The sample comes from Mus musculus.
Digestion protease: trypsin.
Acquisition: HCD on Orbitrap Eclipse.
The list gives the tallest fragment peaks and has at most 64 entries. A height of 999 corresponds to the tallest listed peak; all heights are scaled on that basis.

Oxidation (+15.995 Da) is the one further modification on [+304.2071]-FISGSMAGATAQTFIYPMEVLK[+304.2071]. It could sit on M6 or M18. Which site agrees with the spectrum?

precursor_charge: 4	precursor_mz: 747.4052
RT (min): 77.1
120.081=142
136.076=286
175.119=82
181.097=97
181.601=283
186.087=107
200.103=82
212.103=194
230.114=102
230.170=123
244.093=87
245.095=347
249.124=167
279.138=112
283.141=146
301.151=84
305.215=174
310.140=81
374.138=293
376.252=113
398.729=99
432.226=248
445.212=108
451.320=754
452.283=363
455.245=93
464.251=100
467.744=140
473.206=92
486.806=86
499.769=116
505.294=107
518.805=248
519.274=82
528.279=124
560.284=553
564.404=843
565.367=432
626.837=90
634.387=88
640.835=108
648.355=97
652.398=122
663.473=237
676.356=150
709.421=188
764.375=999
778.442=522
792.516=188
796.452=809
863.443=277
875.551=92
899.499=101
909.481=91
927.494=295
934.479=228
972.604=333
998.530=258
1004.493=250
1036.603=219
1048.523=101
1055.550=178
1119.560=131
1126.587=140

M18 bears the modification, and the peptide is [+304.2071]-FISGSMAGATAQTFIYPM[+15.9949]EVLK[+304.2071]. What is seen for y6(2+) at 518.805, b6 at 927.494 and b7 at 998.530 fits M18 and does not fit M6.

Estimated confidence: 99%
Fragment assignments:
120.081 → imm F
136.076 → imm Y
200.103 → AQ internal
212.103 → QT-18 internal
230.114 → QT internal
245.095 → PM[+15.9949] internal
249.124 → TF internal
283.141 → TAQ-18 internal
301.151 → TAQ internal
305.215 → whole tag
374.138 → PM[+15.9949]E internal
451.320 → y1
452.283 → b1
473.206 → PM[+15.9949]EV internal
486.806 → y6-64(2+)
518.805 → y6(2+)
564.404 → y2
565.367 → b2
634.387 → b3-18
652.398 → b3
663.473 → y3
709.421 → b4
778.442 → b5-18
792.516 → y4
796.452 → b5
875.551 → y5-64
899.499 → a6
909.481 → b6-18
927.494 → b6
972.604 → y6-64
998.530 → b7
1036.603 → y6
1055.550 → b8
1126.587 → b9